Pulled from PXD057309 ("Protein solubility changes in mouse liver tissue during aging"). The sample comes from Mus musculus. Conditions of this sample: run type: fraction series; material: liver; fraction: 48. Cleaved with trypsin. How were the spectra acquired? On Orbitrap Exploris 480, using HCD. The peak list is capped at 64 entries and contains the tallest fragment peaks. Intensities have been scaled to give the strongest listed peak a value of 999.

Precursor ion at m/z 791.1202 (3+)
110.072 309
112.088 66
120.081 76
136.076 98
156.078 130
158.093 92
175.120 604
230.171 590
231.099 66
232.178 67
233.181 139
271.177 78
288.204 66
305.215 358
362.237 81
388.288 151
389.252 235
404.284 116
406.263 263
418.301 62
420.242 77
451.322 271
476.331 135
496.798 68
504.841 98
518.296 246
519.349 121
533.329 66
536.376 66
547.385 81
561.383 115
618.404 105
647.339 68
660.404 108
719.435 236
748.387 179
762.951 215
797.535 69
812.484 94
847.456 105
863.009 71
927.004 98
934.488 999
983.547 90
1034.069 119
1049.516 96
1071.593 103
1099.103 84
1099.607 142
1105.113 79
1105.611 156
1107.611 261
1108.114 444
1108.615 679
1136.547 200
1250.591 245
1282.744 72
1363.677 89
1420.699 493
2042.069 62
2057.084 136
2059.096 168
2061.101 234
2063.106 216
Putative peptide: [TMTpro]-TLK[TMTpro]GLNSDSVTEETLR
How sure: 0.99
Modified residues: a TMTpro tag on the N-terminus and a TMTpro tag on K3 | Calculated monoisotopic mass: 2370.3251 Da | Precursor error: +5.7 ppm | Share of listed intensity explained: 53% | Bond coverage: 15 of 15 | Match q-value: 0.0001 | Protein: Carbamoyl-phosphate synthase [ammonia], mitochondrial (Cps1, Q8C196) | Taxon: Mus musculus | Precursor neutral mass: 2370.339 Da | Residues whose order the peaks leave open: none
Matched peaks:
112.088 → imm R-17
158.093 → y1-17
175.120 → y1
231.099 → internal TE
271.177 → y2-17
288.204 → y2
305.215 → whole tag
389.252 → y3
406.263 → b1
476.331 → b3(2+)
504.841 → b4(2+)
518.296 → y4
519.349 → b2
561.383 → b5(2+)
618.404 → b6(2+)
647.339 → y5
719.435 → b8(2+)
748.387 → y6
762.951 → b9(2+)
812.484 → b10(2+)
847.456 → y7
863.009 → b11(2+)
927.004 → y14(2+)
934.488 → y8
983.547 → y15(2+)
1034.069 → b14-17(2+)
1049.516 → y9
1136.547 → y10
1250.591 → y11
1363.677 → y12
1420.699 → y13